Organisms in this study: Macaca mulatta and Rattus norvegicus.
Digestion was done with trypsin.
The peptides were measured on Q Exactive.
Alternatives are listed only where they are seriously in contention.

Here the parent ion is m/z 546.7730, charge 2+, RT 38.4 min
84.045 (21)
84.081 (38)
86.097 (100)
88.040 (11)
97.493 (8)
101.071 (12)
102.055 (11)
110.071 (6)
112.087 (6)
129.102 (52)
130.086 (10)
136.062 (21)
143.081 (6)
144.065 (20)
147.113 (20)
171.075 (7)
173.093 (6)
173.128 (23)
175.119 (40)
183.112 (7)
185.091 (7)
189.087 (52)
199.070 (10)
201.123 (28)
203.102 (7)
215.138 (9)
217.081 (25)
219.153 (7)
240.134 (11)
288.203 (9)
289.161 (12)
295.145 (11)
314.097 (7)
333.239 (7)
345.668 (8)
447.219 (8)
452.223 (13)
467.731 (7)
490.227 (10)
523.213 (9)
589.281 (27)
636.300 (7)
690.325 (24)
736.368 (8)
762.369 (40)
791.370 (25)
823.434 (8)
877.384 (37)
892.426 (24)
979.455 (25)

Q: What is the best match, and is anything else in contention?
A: ISTTTHYNR
How sure: 0.99
Competing matches: n/a

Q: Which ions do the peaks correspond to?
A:
m/z 86.10: immonium L/I
m/z 110.07: immonium H
m/z 112.09: immonium R-NH3
m/z 171.08: int(ST-H2O)
m/z 173.13: a(2)
m/z 175.12: y(1)
m/z 183.11: b(2)-H2O
m/z 185.09: int(TT-H2O)
m/z 189.09: int(ST)
m/z 201.12: b(2)
m/z 203.10: int(TT)
m/z 289.16: y(2)
m/z 295.15: y(4)++
m/z 345.67: y(5)++
m/z 452.22: y(3)
m/z 490.23: y(8)++
m/z 589.28: y(4)
m/z 690.33: y(5)
m/z 791.37: y(6)
m/z 892.43: y(7)
m/z 979.46: y(8)

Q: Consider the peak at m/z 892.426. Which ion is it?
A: m/z 892.426: y(7), the last 7 residues (TTTHYNR), charge 1+.

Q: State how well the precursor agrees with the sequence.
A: Computed m/z 546.7753, giving -4.1 ppm error.

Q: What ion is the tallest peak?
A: That's immonium L/I at m/z 86.097, in other words the immonium ion of leucine or isoleucine.